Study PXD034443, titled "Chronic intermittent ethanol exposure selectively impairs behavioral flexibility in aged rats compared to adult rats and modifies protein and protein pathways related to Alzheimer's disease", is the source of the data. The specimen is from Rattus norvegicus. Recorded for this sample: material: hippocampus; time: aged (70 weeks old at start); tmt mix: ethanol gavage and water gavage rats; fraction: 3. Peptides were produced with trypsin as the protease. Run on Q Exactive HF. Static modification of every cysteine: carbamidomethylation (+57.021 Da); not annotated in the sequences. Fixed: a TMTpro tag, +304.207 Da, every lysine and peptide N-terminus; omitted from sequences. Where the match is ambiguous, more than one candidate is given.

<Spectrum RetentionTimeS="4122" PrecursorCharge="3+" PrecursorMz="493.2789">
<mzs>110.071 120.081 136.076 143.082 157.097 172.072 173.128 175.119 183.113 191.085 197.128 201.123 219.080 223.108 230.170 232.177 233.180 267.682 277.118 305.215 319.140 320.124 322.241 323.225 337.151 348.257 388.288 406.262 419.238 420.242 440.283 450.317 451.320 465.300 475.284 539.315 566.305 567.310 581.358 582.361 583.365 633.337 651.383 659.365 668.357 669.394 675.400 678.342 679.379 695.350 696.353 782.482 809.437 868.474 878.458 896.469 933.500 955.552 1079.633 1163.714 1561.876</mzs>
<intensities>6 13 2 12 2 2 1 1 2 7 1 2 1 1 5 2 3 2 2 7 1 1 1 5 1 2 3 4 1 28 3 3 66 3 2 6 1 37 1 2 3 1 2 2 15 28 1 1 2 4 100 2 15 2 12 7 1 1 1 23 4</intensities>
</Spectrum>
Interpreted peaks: 451.32 is y1; 582.36 is y2; 669.39 is y3; 782.48 is y4; 420.24 is b1; 567.31 is b2; 696.35 is b3; 809.44 is b4; 896.47 is b5; 651.38 is y3-H2O; 678.34 is b3-H2O; 878.46 is b5-H2O; 539.32 is a2; 668.36 is a3; 868.47 is a5; 173.13 is int LS-CO; 183.11 is int LS-H2O; 191.09 is int SM-CO; 201.12 is int LS; 219.08 is int SM; 277.12 is int FE; 120.08 is immonium F; 305.22 is intact tag
Top candidate: DFELSMK
Estimated confidence: secure, 99%
Also possible: none
Modified residues: only the fixed ones
Bond coverage: 6 of 6
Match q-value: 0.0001
Precursor neutral mass: 1476.815 Da
Residues whose order the peaks leave open: none